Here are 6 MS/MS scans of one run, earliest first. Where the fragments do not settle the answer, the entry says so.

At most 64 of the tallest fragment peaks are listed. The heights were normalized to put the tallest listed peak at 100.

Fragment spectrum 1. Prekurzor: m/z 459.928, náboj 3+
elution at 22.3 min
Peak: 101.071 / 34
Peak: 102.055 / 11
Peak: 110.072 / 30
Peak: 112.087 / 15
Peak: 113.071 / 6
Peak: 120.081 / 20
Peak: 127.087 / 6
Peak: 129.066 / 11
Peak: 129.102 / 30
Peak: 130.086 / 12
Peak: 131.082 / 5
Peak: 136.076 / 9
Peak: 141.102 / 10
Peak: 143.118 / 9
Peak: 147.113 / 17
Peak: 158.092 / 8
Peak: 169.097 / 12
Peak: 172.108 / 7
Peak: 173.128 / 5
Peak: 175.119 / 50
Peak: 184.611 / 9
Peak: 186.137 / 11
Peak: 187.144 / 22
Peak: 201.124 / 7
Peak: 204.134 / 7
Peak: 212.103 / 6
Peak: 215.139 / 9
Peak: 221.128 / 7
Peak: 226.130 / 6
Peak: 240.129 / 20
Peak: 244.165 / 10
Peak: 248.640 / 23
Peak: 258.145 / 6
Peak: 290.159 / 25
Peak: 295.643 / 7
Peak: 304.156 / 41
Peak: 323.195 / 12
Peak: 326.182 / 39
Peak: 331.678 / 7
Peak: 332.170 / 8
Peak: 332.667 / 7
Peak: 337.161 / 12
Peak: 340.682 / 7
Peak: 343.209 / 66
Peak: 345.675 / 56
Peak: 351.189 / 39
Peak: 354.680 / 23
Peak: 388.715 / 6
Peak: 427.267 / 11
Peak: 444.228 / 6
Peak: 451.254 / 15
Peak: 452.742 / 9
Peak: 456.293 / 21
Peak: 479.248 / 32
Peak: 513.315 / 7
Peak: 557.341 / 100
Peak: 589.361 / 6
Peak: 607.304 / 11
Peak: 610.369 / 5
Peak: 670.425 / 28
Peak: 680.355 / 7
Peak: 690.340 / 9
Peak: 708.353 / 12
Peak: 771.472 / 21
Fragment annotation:
175.119,y(1) +R
343.209,y(3) +PA
172.108,y(3) 2+
456.293,y(4) +I
557.341,y(5) +T
670.425,y(6) +I
771.472,y(7) +T
351.189,b(2) +(+57.02)-RH
479.248,b(3) +Q
240.129,b(3) 2+
607.304,b(4) +Q
304.156,b(4) 2+
708.353,b(5) +T
354.680,b(5) 2+
158.092,y(1)-NH3
326.182,y(3)-NH3
295.643,b(4)-NH3 2+
690.340,b(5)-H2O
345.675,b(5)-H2O 2+
452.742,b(7)-H2O 2+
186.137,a(1)
323.195,a(2)
451.254,a(3)
680.355,a(5)
141.102,internal PA-CO
169.097,internal PA
187.144,internal TI-CO
215.139,internal TI
101.071,immonium Q
110.072,immonium H
112.087,immonium R-NH3
Call: (+57.02)-RHQQTITIPAR (confidence 65%); else RH(+57.02)QQTITIPAR (confidence 5%)

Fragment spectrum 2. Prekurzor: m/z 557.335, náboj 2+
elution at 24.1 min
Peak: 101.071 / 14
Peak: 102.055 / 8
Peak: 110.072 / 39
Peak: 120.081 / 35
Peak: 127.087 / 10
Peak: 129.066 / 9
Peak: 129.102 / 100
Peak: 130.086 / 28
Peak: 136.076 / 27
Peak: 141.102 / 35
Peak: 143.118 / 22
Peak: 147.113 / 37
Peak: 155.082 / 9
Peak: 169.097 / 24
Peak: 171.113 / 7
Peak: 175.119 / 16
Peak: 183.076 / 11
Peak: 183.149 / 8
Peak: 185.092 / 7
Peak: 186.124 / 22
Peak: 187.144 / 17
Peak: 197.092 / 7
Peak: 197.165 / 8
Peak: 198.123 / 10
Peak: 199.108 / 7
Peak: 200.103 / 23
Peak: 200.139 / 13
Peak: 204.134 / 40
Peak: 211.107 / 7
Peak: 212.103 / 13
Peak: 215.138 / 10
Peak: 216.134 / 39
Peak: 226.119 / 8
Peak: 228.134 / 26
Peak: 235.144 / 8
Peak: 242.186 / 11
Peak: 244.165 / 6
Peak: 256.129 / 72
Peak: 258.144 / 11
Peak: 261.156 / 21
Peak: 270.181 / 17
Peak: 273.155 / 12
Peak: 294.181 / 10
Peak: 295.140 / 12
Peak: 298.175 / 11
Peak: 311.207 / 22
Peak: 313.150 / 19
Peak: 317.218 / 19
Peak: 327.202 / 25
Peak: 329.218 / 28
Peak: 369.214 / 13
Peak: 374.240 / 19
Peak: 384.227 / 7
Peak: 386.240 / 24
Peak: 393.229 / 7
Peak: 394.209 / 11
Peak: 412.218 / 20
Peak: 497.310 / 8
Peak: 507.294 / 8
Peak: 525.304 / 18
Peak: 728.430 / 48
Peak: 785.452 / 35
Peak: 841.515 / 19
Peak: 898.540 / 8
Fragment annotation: none
Call: unknown

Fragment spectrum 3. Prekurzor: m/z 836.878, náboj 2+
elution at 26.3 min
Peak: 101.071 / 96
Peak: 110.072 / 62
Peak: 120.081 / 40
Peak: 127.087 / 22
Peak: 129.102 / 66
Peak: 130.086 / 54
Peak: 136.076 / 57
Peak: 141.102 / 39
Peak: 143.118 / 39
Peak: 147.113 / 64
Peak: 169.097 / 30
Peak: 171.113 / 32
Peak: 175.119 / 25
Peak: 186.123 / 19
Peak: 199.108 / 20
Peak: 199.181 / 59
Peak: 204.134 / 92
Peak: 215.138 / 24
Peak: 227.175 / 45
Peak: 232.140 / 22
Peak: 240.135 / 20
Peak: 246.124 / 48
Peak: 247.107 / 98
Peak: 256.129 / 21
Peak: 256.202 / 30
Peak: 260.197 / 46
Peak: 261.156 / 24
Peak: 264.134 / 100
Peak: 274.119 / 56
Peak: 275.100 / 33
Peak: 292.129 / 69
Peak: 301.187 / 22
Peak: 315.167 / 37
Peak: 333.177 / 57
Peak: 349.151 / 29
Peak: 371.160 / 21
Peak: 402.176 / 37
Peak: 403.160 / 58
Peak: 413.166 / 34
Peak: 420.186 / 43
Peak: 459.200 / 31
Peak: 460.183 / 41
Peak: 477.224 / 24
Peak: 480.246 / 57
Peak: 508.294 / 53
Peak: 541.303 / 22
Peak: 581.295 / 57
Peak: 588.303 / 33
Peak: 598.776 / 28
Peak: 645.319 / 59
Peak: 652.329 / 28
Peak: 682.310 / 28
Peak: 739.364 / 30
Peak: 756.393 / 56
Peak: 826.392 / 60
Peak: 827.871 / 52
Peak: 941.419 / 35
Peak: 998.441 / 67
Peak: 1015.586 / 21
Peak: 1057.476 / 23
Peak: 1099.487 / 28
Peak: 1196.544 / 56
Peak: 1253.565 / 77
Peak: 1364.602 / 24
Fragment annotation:
147.113,y(1) +K
333.177,y(2) +E(+57.02)
480.246,y(3) +F
581.295,y(4) +T
652.329,y(5) +A
739.364,y(6) +S
826.392,y(7) +S
941.419,y(8) +D
998.441,y(9) +G
1099.487,y(10) +T
1196.544,y(11) +P
598.776,y(11) 2+
1253.565,y(12) +G
292.129,b(2) +QY
420.186,b(3) +Q
129.102,y(1)-H2O
130.086,y(1)-NH3
315.167,y(2)-H2O
1364.602,y(13)-NH3
682.310,y(13)-H2O 2+
274.119,b(2)-H2O
275.100,b(2)-NH3
402.176,b(3)-H2O
403.160,b(3)-NH3
459.200,b(4)-H2O
460.183,b(4)-NH3
101.071,a(1)
264.134,a(2)
827.871,p-H2O 2+
171.113,internal PT-CO
199.108,internal PT
256.129,internal GPT
349.151,internal YQG
120.081,immonium F
136.076,immonium Y
Call: QYQGPTGDSSATFE(+57.02)K (confidence 70%); else QYQGPTGDSSATFEK(+57.02) (confidence 5%)

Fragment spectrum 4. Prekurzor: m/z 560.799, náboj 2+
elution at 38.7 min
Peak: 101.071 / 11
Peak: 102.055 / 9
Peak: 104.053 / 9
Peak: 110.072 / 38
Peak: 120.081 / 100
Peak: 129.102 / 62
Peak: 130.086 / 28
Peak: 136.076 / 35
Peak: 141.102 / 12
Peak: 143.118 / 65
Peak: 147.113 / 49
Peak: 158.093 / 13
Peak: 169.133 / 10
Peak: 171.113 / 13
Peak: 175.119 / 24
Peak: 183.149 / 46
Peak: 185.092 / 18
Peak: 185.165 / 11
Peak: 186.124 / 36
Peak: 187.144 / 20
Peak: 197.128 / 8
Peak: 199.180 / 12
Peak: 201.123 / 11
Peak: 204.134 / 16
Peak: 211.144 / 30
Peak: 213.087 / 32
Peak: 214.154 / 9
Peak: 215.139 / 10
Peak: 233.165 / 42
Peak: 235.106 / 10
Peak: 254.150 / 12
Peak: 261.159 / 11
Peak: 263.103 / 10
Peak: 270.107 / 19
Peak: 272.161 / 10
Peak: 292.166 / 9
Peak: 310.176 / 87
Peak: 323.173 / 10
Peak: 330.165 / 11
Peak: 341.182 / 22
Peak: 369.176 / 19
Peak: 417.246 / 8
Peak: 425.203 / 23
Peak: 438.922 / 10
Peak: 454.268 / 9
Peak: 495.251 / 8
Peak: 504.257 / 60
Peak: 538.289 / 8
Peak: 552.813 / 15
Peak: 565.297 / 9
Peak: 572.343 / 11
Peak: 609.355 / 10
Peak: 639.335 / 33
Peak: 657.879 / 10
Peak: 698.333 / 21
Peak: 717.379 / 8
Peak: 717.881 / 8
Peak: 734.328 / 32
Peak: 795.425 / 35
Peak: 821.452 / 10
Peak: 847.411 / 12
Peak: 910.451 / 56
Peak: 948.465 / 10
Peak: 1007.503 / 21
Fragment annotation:
147.113,y(1) +K
310.176,y(2) +Y
425.203,y(3) +N(+0.98)
538.289,y(4) +I
639.335,y(5) +T
795.425,y(7) +GV
910.451,y(8) +D
1007.503,y(9) +P
504.257,y(9) 2+
211.144,b(2) +LP
129.102,y(1)-H2O
130.086,y(1)-NH3
292.166,y(2)-H2O
495.251,y(9)-H2O 2+
565.297,b(6)-H2O
183.149,a(2)
270.107,internal PDG
330.165,internal TIN(+0.98)
369.176,internal PDGV
136.076,immonium Y
Call: LPDGVTIN(+0.98)YK (confidence 99%)

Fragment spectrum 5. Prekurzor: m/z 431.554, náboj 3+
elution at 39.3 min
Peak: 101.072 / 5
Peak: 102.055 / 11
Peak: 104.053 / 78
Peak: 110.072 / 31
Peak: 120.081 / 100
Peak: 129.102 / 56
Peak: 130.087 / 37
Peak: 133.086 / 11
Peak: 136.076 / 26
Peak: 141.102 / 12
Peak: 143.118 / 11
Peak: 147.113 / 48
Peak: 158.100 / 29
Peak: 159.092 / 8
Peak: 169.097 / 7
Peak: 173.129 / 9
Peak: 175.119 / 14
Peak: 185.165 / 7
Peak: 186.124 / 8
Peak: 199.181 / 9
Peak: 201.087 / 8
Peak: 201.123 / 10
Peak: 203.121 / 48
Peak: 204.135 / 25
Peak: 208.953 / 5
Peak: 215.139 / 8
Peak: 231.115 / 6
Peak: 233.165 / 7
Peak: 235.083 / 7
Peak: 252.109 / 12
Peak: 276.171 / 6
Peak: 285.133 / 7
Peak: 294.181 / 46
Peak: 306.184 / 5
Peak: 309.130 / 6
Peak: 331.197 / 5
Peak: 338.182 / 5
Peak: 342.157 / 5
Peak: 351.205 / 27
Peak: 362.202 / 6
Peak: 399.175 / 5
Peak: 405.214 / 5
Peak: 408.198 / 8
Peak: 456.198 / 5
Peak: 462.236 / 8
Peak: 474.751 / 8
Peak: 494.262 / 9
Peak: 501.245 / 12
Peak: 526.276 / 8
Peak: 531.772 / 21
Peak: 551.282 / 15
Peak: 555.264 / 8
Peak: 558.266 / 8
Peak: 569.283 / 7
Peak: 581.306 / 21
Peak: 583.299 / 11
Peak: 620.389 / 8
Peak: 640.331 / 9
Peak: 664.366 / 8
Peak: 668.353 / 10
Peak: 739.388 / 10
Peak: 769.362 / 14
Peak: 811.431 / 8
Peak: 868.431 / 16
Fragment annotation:
147.113,y(1) +K
294.181,y(2) +F
551.282,y(4) +AE(+57.02)
664.366,y(5) +I
811.431,y(6) +F
474.751,y(7) 2+ +H
531.772,y(8) 2+ +N
581.306,y(9) 2+ +V
231.115,b(2) +MV
129.102,y(1)-H2O
130.087,y(1)-NH3
276.171,y(2)-H2O
462.236,y(3)-H2O
203.121,a(2)
252.109,internal NH
285.133,internal HF
399.175,internal NHF
104.053,immonium M
110.072,immonium H
120.081,immonium F
Call: MVNHFIAE(+57.02)FK (confidence 70%)

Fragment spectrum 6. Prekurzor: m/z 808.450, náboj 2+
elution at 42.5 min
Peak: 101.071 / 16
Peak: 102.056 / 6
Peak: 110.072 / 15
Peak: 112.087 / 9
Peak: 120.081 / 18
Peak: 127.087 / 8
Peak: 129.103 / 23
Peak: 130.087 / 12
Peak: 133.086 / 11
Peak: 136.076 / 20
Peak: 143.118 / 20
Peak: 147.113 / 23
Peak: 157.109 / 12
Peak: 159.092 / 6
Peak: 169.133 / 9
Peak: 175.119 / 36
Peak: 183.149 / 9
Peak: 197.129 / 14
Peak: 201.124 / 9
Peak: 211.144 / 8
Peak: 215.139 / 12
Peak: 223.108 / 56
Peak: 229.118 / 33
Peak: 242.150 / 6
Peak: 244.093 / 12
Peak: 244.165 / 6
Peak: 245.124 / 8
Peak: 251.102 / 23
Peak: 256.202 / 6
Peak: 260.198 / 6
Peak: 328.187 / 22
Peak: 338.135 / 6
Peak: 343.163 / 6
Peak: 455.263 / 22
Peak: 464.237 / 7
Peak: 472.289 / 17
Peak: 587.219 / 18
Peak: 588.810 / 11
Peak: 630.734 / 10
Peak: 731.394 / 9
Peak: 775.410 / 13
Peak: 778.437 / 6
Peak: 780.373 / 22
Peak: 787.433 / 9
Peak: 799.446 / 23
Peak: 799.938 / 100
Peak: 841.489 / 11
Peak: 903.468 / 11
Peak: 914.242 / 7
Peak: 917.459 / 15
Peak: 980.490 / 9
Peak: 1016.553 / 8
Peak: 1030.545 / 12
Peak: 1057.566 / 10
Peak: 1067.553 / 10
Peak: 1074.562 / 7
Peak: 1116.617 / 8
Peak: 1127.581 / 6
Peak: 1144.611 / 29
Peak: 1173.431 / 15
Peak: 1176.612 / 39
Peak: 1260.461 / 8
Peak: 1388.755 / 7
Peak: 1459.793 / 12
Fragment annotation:
175.119,y(1) +R
472.289,y(4) +PLS
841.489,y(7) +QLQ
1057.566,y(9) +SE
1388.755,y(12) +AFL
1459.793,y(13) +A
775.410,b(7)
903.468,b(8) +Q
1016.553,b(9) +L
1144.611,b(10) +Q
157.109,y(1)-H2O
245.124,y(2)-NH3
455.263,y(4)-NH3
1127.581,b(10)-NH3
1116.617,a(10)
799.446,p-H2O 2+
799.938,p-NH3 2+
101.071,immonium Q
102.056,immonium E
112.087,immonium R-NH3
120.081,immonium F
Call: RAAFLSEQLQPLSR (confidence 99%)

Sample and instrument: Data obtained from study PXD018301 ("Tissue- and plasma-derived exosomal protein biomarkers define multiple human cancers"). Species listed for the study: Homo sapiens and Mus musculus. The study profiles the proteome of exosomes and exomeres from cancer cell lines, tissue explants, plasma and other bodily fluids to find pan-exosome markers and cancer-specific exosomal protein biomarkers. The sample: strain: 4T1 (breast cancer cell line); material: exosomes from cell culture supernatant; extract: sequential ultracentrifugation, tryptic digest. The protein sample was treated with trypsin for digestion. Precursors were fragmented using HCD.